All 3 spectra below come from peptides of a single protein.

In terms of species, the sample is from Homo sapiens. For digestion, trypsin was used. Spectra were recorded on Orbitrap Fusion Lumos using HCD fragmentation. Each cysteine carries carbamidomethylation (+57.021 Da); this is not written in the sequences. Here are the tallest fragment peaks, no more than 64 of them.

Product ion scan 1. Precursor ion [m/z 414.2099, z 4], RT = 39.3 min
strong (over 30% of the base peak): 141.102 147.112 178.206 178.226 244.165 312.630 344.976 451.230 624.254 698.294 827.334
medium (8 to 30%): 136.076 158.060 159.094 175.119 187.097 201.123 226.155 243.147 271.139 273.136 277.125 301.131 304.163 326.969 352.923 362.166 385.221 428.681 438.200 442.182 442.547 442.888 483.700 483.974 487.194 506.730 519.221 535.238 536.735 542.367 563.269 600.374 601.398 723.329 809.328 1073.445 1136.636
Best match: HYGEHVCTAK[GG]LPK, probability 99%
What each peak is:
- y2, 244.165
- y1, 147.112
- b5, 624.254
- b5^2, 312.630
- b7^2, 442.182
- b4, 487.194
- b2, 301.131
- b8-H2O^2, 483.700
- y2-H2O, 226.155
- a2, 273.136
- b6, 723.329
- b6^2, 362.166
- b9-H2O^2, 519.221
- immonium Y, 136.076

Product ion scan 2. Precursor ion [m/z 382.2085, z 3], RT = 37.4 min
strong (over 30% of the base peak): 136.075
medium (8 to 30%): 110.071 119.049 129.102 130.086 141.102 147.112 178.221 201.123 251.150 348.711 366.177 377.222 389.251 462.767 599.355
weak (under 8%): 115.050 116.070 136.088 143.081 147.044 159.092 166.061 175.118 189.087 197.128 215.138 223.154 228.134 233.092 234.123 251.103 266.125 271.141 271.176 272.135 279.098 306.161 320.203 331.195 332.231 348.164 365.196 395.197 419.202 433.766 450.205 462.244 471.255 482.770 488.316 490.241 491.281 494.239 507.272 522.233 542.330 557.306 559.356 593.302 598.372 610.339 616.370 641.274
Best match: YDLHQVK[GG]K, probability 99%
What each peak is:
- immonium Y, 136.075
- immonium H, 110.071
- y1-H2O, 129.102
- y5^2, 377.222
- y1, 147.112
- y2, 389.251
- y1-NH3, 130.086
- y4-NH3, 599.355
- int(DLH), 366.177
- int(LH), 251.150
- int(DLHQ), 494.239
- int(HQ), 266.125
- y4, 616.370
- y3, 488.316
- a2, 251.103
- y7^2, 491.281
- y6^2, 433.766
- int(HQV), 365.196
- int(QV), 228.134
- y7-NH3^2, 482.770
- b2, 279.098
- int(LH-CO), 223.154

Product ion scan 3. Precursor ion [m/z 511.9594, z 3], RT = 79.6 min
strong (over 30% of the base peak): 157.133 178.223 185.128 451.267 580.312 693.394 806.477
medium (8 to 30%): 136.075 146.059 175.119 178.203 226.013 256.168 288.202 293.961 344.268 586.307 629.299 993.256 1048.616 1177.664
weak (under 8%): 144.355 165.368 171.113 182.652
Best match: LAATEK[GG]LLEYLR, probability 99%
What each peak is:
- y4, 580.312
- y5, 693.394
- y6, 806.477
- y3, 451.267
- a2, 157.133
- b2, 185.128
- y7, 1048.616
- y2, 288.202
- y8, 1177.664
- b3, 256.168
- y1, 175.119
- immonium Y, 136.075

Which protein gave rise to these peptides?
Myb-binding protein 1A (MYBBP1A, Q9BQG0).

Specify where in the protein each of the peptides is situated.
LAATEKLLEYLR (51-62), YDLHQVKK (119-126), HYGEHVCTAKLPK (332-344).

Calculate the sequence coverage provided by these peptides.
Coverage = 33/1328 residues = 2%.